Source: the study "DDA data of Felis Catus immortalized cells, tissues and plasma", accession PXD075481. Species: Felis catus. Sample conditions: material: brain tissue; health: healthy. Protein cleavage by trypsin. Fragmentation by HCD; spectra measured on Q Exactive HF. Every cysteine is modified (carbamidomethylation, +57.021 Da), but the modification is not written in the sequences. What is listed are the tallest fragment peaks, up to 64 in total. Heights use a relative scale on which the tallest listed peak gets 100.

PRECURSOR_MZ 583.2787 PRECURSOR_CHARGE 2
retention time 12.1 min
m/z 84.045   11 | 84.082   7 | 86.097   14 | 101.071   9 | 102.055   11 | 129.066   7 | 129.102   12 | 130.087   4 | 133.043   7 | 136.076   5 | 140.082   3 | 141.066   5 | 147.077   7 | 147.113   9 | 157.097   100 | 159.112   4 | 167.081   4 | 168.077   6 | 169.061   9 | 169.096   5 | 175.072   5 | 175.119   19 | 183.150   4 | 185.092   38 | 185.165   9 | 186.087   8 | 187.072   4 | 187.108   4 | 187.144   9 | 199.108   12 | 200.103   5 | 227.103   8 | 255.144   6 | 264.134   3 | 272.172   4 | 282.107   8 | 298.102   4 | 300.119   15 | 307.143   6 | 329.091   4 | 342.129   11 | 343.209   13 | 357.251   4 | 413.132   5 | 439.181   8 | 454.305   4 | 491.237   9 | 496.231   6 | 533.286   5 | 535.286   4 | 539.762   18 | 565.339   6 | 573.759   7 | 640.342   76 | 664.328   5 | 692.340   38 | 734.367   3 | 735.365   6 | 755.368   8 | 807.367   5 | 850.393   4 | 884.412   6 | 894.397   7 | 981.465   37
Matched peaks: [(84.045, "imm E-H2O"), (102.055, "imm E"), (157.097, "a2"), (167.081, "b2-H2O"), (169.096, "internal-PA"), (175.119, "y1"), (185.092, "b2"), (199.108, "internal-PE-CO"), (227.103, "internal-PE"), (255.144, "y2-NH3"), (264.134, "b3-H2O"), (272.172, "y2"), (342.129, "internal-PED"), (343.209, "y3"), (439.181, "internal-PPED"), (491.237, "y9++"), (539.762, "y10++"), (640.342, "y6"), (755.368, "y7"), (884.412, "y8"), (981.465, "y9")]
Rank 1: SPPEDPAEAPR
How sure: secure, 99%
Modified residues: none
Formula: C49H76N14O19
Precursor mass error: +1.5 ppm
Share of listed intensity explained: 58%
Bonds covered: 8 of 10
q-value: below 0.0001
Protein: Brevican core protein (BCAN, A0ABI7WQN2)
Residues: 424-434
Species: Felis catus
Order not fixed by the main ion series: P6-E8